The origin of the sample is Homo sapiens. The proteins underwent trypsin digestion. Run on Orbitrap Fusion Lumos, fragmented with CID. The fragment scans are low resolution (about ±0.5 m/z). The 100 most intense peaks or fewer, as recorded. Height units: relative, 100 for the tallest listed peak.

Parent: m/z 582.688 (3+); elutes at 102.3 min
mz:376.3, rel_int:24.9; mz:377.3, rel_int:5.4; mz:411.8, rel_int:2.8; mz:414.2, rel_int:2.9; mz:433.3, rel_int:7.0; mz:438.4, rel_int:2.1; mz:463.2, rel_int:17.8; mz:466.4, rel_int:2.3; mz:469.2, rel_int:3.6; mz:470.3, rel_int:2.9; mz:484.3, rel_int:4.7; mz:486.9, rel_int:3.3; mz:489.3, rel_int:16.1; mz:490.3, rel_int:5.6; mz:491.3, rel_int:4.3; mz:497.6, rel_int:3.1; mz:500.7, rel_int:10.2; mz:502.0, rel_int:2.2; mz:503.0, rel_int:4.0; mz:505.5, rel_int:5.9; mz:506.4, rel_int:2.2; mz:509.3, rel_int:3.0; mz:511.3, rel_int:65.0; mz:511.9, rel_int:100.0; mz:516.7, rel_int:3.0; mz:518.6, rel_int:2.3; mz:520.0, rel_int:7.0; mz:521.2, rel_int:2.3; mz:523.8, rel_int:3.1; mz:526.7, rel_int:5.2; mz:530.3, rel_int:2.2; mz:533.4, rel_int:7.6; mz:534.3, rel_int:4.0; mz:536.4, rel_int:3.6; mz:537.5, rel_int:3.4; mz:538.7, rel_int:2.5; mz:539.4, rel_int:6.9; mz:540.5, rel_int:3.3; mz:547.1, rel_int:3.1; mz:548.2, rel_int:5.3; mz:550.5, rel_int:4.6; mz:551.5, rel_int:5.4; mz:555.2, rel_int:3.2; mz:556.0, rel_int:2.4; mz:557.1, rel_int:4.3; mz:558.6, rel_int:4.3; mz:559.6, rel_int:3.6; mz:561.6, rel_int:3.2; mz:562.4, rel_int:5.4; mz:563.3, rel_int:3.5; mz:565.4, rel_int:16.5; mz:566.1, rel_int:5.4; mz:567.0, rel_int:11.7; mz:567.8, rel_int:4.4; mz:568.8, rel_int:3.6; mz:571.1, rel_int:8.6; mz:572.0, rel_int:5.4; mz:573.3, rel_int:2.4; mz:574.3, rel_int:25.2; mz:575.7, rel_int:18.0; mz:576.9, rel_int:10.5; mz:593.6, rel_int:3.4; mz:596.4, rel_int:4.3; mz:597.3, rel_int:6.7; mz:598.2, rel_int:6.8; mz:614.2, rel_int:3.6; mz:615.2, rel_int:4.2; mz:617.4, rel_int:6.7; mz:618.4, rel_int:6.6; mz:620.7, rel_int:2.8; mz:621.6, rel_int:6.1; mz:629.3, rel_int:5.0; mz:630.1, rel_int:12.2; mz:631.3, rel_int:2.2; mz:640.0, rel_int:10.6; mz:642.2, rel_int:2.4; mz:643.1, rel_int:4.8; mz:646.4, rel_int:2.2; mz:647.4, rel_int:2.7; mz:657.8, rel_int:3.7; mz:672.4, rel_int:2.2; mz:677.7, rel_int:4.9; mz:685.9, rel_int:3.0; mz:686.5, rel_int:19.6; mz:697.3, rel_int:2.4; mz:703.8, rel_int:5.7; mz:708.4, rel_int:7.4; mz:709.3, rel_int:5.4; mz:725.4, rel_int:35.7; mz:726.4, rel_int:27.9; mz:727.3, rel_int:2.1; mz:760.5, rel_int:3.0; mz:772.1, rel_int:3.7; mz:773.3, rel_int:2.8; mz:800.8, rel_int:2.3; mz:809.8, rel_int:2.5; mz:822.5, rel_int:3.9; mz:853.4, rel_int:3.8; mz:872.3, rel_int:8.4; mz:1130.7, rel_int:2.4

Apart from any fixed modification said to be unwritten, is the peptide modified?
Yes, the peptide bears a TMT 6/10/11-plex tag on K13.

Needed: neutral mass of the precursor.
(m/z − 1.00728) × 3 = 1745.042 Da.

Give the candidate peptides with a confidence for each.
INLQQQPPPLQIK[TMT6plex]
Assignment confidence: 0.99

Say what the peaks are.
y1 +K[TMT6plex] at 376.3 | y2 +I at 489.3 | y3 +Q at 617.4 | y6++ +PPL at 463.2 | y7++ +P at 511.3 | y8++ +Q at 575.7 | b4 at 469.2 | b5 +Q at 597.3 | b6 +Q at 725.4 | b7 +P at 822.5 | b10++ +PPL at 565.4 | precursor-H2O+++ at 576.9 | y1 13C at 377.3 | y2 13C at 490.3